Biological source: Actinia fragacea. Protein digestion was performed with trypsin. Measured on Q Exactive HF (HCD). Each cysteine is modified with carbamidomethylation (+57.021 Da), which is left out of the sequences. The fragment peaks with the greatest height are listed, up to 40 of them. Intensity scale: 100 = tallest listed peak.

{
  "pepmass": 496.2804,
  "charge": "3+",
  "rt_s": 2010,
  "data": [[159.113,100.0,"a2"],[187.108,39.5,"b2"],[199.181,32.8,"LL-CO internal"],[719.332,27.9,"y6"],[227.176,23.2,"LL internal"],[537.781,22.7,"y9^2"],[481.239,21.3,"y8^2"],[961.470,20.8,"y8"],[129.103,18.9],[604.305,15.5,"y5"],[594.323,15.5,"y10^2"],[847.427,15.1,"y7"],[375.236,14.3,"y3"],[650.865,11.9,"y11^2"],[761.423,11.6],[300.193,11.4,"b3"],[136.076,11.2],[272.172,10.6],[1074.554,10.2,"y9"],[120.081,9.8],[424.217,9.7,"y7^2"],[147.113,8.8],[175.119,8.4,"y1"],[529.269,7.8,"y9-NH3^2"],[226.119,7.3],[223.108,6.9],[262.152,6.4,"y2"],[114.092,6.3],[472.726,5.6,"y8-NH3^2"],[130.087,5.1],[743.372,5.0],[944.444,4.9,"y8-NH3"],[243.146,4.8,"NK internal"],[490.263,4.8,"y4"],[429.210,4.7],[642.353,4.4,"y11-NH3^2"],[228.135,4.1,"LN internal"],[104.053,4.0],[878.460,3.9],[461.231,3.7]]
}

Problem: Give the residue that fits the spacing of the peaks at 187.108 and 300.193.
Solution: gap=113.085; residue=leucine or isoleucine (L/I); residue mass=113.084

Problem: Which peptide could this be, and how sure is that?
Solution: SVLLLNKDNDISR
Certainty: secure

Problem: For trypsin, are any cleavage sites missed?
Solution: The peptide has 1, after K7.